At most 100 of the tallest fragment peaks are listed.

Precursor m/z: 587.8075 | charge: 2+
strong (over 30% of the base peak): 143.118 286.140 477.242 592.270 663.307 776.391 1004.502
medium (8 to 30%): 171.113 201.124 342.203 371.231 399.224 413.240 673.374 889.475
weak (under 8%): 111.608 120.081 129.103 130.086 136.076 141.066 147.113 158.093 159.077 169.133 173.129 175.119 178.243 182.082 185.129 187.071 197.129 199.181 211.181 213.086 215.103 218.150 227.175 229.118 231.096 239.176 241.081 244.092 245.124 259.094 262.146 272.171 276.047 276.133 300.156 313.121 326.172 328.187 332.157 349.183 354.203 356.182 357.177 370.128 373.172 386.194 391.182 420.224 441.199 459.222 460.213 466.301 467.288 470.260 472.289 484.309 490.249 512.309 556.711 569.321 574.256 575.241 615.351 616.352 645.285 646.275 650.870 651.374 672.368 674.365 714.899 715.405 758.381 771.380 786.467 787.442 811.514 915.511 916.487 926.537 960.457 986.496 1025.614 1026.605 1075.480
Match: AVDLLADGASSR
How sure: 0.99
Chemical formula: C48H83N15O19 | Theoretical neutral mass: 1173.5990 Da | Precursor mass error: +1.3 ppm | Matched intensity: 78% | Bond coverage: 9 of 11 | Observed mass: 1173.600 Da | Order not shown by the fragments: A1-V2
Assigned peaks:
m/z 141.066: AS-18 internal
m/z 143.118: a2
m/z 158.093: y1-17
m/z 159.077: AS internal
m/z 171.113: b2
m/z 175.119: y1
m/z 185.129: LA internal
m/z 199.181: LL-28 internal
m/z 201.124: DL-28 internal
m/z 215.103: VD internal
m/z 227.175: LL internal
m/z 229.118: DL internal
m/z 245.124: y2-17
m/z 286.140: b3
m/z 300.156: LAD internal
m/z 328.187: VDL internal
m/z 332.157: y7^2+
m/z 342.203: DLL internal
m/z 349.183: y3
m/z 357.177: LADG internal
m/z 371.231: a4
m/z 399.224: b4
m/z 413.240: DLLA internal
m/z 420.224: y4
m/z 460.213: y5-17
m/z 477.242: y5
m/z 512.309: b5
m/z 574.256: y6-18
m/z 575.241: y6-17
m/z 592.270: y6
m/z 646.275: y7-17
m/z 663.307: y7
m/z 758.381: y8-18
m/z 776.391: y8
m/z 889.475: y9
m/z 986.496: y10-18
m/z 1004.502: y10
Probably co-isolated: ADGSGAFQVDQRPVLAK, 3+, precursor 586.97. Ions: y1 147.113, b2 187.071, y2 218.150, b3 244.092, y7 811.514, y8 926.537, y9 1025.614

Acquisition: Sample: Moorella thermoacetica ATCC 39073. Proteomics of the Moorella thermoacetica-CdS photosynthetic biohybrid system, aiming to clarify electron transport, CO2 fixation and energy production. Protein digestion was performed with trypsin. Precursors were fragmented using HCD; instrument: Orbitrap Fusion Lumos.